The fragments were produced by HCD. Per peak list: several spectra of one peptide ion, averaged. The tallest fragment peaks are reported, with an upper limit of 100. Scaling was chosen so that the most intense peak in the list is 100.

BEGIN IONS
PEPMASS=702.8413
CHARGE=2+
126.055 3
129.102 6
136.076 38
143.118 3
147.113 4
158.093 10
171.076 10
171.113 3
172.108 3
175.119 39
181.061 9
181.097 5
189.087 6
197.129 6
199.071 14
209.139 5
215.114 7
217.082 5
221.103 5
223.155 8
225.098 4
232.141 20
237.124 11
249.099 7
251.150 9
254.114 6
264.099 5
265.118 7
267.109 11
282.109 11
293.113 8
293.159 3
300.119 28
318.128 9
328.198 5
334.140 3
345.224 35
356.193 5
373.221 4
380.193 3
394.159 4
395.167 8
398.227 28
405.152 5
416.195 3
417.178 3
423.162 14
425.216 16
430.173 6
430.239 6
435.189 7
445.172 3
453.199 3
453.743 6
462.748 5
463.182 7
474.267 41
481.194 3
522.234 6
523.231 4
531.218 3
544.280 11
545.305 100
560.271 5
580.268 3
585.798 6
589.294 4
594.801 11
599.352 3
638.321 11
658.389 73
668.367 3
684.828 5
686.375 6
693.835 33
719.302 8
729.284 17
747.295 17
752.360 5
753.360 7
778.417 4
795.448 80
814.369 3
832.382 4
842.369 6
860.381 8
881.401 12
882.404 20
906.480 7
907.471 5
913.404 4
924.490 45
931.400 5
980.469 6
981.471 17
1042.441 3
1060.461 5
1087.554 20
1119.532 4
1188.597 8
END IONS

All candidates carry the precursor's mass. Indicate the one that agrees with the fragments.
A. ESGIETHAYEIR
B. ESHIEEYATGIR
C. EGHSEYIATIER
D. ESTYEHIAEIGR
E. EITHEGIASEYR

(D)

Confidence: confident, 99%
Peak labels: 136.08: immonium Y; 143.12: int(IG-CO); 158.09: y1-NH3; 171.11: int(IG); 175.12: y1; 189.09: a2; 199.07: b2-H2O; 215.11: y2-NH3; 217.08: b2; 223.16: int(HI-CO); 232.14: y2; 237.12: int(TY-CO); 249.10: int(EH-H2O); 251.15: int(HI); 265.12: int(TY); 267.11: int(EH); 293.11: int(YE); 300.12: b3-H2O; 318.13: b3; 328.20: y3-NH3; 345.22: y3; 380.19: int(EHI); 394.16: int(TYE); 398.23: y7++; 430.17: int(YEH); 453.20: a4; 453.74: y8-H2O++; 462.75: y8++; 463.18: b4-H2O; 474.27: y4; 481.19: b4; 531.22: int(TYEH); 544.28: y9++; 545.31: y5; 585.80: y10-H2O++; 594.80: y10++; 638.32: y11++; 658.39: y6; 693.84: precursor-H2O++; 719.30: a6; 729.28: b6-H2O; 747.30: b6; 778.42: y7-NH3; 795.45: y7; 832.38: a7; 842.37: b7-H2O; 860.38: b7; 906.48: y8-H2O; 907.47: y8-NH3; 913.40: b8-H2O; 924.49: y8; 1042.44: b9-H2O; 1060.46: b9; 1087.55: y9; 1188.60: y10